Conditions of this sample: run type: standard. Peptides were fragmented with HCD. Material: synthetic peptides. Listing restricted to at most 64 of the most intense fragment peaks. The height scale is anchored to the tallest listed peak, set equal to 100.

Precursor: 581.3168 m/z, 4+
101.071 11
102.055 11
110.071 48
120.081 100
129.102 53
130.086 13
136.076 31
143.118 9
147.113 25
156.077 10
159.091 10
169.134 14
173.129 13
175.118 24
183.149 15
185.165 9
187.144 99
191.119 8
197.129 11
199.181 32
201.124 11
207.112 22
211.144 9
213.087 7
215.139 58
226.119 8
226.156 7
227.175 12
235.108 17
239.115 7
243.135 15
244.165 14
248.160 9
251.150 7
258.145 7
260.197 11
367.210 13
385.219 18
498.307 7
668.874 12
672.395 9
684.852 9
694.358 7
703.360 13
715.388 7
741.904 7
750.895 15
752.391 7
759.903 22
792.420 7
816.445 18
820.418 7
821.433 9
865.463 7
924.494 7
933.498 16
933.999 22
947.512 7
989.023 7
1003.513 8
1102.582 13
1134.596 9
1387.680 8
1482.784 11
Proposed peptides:
1) TLLESFLLQERIDEHLHTK | 0.99
Modifications: none
Calculated monoisotopic mass: 2321.2379 Da
Matched intensity: 68%
Neutral mass: 2321.238 Da
Order not fixed by the main ion series: T1-L2, L3-E4, S5-F6, Q9-H15
Fragment assignments:
  101.07 immonium Q
  102.06 immonium E
  110.07 immonium H
  120.08 immonium F
  129.10 y(1)-H2O
  130.09 y(1)-NH3
  147.11 y(1)
  187.14 a(2)
  197.13 b(2)-H2O
  199.18 internal-LL-CO
  207.11 internal-SF-CO
  215.14 b(2)
  227.18 internal-LL
  235.11 internal-SF
  239.12 internal-HT
  243.14 internal-LE
  248.16 y(2)
  251.15 internal-HL
  367.21 y(3)-H2O
  385.22 y(3)
  498.31 y(4)
  694.36 y(11)-H2O++
  703.36 y(11)++
  750.90 y(12)-H2O++
  759.90 y(12)++
  816.45 y(13)++
  924.49 y(15)-H2O++
  933.50 y(15)++
  934.00 y(15)++ isotope
  989.02 y(16)-H2O++
  1102.58 y(18)-NH3++